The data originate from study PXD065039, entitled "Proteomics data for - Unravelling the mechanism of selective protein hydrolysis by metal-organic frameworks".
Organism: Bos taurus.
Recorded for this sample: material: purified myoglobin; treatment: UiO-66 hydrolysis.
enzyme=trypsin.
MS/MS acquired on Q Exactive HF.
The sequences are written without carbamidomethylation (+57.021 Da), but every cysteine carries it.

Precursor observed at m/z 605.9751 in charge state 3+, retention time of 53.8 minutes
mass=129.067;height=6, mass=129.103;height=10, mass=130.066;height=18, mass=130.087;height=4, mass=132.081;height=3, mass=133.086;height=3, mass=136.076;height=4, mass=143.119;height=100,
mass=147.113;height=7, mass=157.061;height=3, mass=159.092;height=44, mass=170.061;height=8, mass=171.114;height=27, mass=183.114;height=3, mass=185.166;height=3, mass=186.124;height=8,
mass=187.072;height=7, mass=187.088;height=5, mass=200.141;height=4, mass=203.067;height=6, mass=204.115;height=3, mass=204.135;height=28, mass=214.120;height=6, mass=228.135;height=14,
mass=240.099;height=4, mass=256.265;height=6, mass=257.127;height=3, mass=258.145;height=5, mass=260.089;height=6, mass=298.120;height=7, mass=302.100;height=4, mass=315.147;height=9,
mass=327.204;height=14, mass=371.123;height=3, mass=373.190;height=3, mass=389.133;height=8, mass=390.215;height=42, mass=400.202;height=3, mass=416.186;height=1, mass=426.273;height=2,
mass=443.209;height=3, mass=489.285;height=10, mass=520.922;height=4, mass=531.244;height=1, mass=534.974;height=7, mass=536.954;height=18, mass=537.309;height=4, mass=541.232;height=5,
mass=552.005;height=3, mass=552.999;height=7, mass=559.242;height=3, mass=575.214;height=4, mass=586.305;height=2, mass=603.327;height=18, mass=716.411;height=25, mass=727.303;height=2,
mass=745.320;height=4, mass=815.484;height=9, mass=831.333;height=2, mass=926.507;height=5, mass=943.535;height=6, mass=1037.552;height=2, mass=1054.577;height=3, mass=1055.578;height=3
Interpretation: GLSDGEWQQVLNVWGK
Probability: 0.99
Mods: none
Formula: C82H122N22O25
Monoisotopic mass: 1814.8951 Da
Mass error: +4.6 ppm
Bond coverage: 12 of 15
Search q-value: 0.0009
Protein match: Myoglobin (MB, P68082)
Observed mass: 1814.903 Da
Residues the ladder does not order: G1-L2, D4-E6
Peak annotations: 129.103 = y1-H2O; 130.087 = y1-NH3; 143.119 = a2; 147.113 = y1; 159.092 = imm(W); 171.114 = b2; 186.124 = y2-H2O; 187.072 = internal-GE; 200.141 = internal-QV-CO; 203.067 = internal-SD; 204.135 = y2; 214.120 = internal-NV; 228.135 = internal-QV; 257.127 = internal-QQ; 258.145 = b3; 260.089 = internal-SDG; 302.100 = internal-DGE; 315.147 = internal-WQ; 327.204 = internal-VLN; 373.190 = y3-NH3; 389.133 = internal-SDGE; 390.215 = y3; 400.202 = internal-NVW; 426.273 = internal-VLNV; 443.209 = internal-WQQ; 489.285 = y4; 531.244 = a6; 541.232 = b6-H2O; 559.242 = b6; 586.305 = y5-NH3; 603.327 = y5; 716.411 = y6; 727.303 = b7-H2O; 745.320 = b7; 815.484 = y7; 926.507 = y8-NH3; 943.535 = y8; 1054.577 = y9-NH3; 1055.578 = y9-NH3 M+1